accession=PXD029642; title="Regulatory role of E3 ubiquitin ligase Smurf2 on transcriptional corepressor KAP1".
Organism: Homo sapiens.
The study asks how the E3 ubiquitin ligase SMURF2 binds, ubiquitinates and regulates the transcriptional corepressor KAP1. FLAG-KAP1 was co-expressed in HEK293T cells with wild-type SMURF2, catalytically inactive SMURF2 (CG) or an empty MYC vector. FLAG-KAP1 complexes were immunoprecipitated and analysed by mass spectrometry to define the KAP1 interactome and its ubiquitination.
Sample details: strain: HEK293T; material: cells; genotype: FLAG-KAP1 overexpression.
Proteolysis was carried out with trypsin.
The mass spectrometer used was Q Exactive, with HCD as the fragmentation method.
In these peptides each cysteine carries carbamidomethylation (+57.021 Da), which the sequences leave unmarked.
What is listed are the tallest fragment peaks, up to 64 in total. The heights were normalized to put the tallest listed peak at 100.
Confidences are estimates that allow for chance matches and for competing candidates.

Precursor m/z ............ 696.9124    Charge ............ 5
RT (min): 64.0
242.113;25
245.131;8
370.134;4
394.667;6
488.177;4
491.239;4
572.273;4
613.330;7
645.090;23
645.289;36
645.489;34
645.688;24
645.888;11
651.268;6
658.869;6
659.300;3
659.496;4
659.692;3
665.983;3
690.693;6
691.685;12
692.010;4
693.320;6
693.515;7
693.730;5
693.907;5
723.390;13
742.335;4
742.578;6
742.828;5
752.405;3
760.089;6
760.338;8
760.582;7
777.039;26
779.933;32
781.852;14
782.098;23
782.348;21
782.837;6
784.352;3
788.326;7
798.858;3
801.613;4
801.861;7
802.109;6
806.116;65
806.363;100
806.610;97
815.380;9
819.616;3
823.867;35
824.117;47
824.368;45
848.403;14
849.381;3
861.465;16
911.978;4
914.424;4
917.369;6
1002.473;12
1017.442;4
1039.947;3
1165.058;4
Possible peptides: {"STAPSAAASASASAAASSPAGGGAEALELLEHCGVCR plus a calcium ion in place of two protons (+37.947 Da), site not determined": 0.40, "something unlisted": 0.60}
Annotation:
242.113 → b3-H2O
394.667 → y6++
491.239 → y4
572.273 → y9++
645.090 → y34^5
645.289 → y34^5 M+1
645.489 → y34^5 M+2
645.688 → y34^5 M+3
651.268 → y5
659.300 → y35^5
659.496 → y35^5 M+1
659.692 → y35^5 M+2
760.338 → y22+++
788.326 → y6
815.380 → b10
917.369 → y7
1017.442 → y19++